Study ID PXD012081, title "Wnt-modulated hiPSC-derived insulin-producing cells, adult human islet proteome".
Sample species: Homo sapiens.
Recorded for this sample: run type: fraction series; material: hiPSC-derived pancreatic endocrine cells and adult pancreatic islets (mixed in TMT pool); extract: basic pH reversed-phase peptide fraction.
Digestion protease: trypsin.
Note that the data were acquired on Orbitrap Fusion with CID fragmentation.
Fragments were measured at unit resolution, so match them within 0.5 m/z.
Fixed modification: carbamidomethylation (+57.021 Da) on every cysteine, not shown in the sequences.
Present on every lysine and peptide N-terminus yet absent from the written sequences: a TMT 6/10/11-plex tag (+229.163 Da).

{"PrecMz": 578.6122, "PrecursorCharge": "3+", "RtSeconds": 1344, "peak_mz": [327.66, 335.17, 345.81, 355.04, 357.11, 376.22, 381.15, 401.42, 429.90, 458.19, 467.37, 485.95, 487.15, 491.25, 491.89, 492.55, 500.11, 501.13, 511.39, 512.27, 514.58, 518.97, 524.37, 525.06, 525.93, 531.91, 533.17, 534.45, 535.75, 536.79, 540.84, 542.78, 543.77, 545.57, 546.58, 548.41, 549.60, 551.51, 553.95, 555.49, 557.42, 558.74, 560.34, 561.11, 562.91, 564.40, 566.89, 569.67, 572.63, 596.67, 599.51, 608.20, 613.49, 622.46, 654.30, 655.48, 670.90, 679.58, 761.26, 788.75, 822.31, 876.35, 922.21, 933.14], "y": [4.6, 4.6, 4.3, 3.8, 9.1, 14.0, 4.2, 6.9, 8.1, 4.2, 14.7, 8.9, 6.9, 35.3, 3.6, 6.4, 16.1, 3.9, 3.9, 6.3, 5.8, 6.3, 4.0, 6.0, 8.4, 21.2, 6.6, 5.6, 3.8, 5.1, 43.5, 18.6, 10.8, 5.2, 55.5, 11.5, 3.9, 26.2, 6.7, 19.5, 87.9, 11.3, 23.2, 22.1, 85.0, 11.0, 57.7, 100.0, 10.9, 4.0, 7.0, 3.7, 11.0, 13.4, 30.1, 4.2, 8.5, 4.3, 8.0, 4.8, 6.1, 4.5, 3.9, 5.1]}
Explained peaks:
m/z 376.22: y1
m/z 429.90: y5^2 or b6-H2O^2
m/z 467.37: b7^2
m/z 491.25: y2
m/z 531.91: b8-H2O^2
m/z 540.84: b8^2
m/z 551.51: y8^2
m/z 572.63: precursor-H2O^3
m/z 613.49: b9-H2O^2
m/z 622.46: b9^2
m/z 654.30: y3
m/z 655.48: y3 13C
m/z 670.90: b10-H2O^2
m/z 761.26: b5
m/z 876.35: b6
Sequences that fit: {"QQM[Oxidation]GADGM[Oxidation]YDK": "99%"}
Mods: oxidation on M3 and oxidation on M8
Chemical formula: C66[13C]8H118N16[15N]2O25S2
Precursor mass error: -1.1 ppm
Bond coverage: 7 of 10
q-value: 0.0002
Protein: Paired box protein Pax-6 (PAX6, P26367)
Protein positions: 135-145
Precursor neutral mass: 1732.815 Da
Order taken from the database: Q1-M3, G4-A5